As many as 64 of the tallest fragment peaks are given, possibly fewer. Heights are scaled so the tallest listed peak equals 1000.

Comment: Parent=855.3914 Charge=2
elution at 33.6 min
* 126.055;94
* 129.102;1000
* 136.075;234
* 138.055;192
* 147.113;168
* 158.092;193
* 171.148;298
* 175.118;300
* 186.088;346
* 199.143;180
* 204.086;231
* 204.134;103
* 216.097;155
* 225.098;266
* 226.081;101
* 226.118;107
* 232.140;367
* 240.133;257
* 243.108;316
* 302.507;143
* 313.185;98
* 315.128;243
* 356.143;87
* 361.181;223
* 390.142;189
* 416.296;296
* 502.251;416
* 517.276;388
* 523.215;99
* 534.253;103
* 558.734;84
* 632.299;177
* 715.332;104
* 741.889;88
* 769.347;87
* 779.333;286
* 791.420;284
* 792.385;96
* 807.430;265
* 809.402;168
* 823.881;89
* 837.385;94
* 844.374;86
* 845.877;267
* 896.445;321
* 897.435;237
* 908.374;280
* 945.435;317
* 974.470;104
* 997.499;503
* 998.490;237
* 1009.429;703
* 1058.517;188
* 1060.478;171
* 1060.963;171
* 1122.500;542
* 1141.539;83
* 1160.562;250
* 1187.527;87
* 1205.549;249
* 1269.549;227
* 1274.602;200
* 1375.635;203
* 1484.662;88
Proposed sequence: VVNQM(ox)LTEM(ox)DGVEGR
ID confidence: 99%
Elemental formula: C68H116N20O27S2; Calculated monoisotopic mass: 1708.7760 Da; Error: -4.5 ppm; Bond coverage: 12 of 14; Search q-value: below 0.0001; Measured neutral mass: 1708.768 Da; Order not shown by the fragments: G11-V12
Peak labels: y(1)-NH3 158.092, a(2) 171.148, y(1) 175.118, b(2) 199.143, y(2) 232.140, b(3) 313.185, y(3) 361.181, int NQM(ox) 390.142, y(5) 517.276, y(6) 632.299, y(7)-CH4SO 715.332, y(7) 779.333, y(8)-CH4SO 844.374, y(8) 908.374, y(9) 1009.429, b(9)-H2O 1060.478, y(10) 1122.500, y(11)-CH4SO 1205.549, y(11) 1269.549

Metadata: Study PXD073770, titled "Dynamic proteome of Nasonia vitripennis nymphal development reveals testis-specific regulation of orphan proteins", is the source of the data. Sample source (organism): Nasonia vitripennis. Protease: trypsin. The spectra were recorded on Q Exactive HF.